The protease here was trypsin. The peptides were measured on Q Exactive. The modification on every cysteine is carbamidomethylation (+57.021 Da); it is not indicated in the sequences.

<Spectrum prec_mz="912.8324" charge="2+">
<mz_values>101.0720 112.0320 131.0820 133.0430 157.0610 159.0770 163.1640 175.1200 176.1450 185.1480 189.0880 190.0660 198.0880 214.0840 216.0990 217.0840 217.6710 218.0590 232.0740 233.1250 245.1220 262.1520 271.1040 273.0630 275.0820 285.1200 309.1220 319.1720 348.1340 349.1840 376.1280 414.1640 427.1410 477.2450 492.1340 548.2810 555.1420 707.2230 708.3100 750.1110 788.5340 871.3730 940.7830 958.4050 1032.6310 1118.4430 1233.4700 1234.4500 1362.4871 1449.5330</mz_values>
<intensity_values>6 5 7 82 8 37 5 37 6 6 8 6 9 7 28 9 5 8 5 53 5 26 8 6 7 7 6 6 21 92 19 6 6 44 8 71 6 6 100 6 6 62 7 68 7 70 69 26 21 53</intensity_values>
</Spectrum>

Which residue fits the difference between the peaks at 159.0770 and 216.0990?
Delta = 57.0220; match: glycine (G) (residue mass 57.0215).

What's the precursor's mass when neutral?
From (m/z − 1.00728) × 2 we get 1823.650 Da.

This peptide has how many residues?
The peptide has 16 residues.

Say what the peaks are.
175.1200 y(1) +R; 262.1520 y(2) +S; 349.1840 y(3) +S; 477.2450 y(4) +Q; 548.2810 y(5) +A; 708.3100 y(6) +C; 871.3730 y(7) +Y; 958.4050 y(8) +S; 1118.4430 y(9) +C; 1233.4700 y(10) +D; 1362.4871 y(11) +E; 1449.5330 y(12) +S; 159.0770 b(2) +TG; 216.0990 b(3) +G; 376.1280 b(4) +C; 707.2230 b(7) +SED; 245.1220 y(2)-NH3; 198.0880 b(3)-H2O; 131.0820 a(2); 348.1340 a(4); 189.0880 SE-CO internal; 190.0660 GC-CO internal; 217.0840 SE internal; 218.0590 GC internal; 232.0740 CA internal; 275.0820 GGC internal; 101.0720 Q immonium; 133.0430 C(cam) immonium

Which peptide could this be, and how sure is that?
TGGCSEDCSYCAQSSR
Confidence: very strong, 99%

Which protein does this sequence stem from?
biotin synthase (bio-1, Q7RXK2), residues 128 to 143.

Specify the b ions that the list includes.
b2, b3, b4 and b7.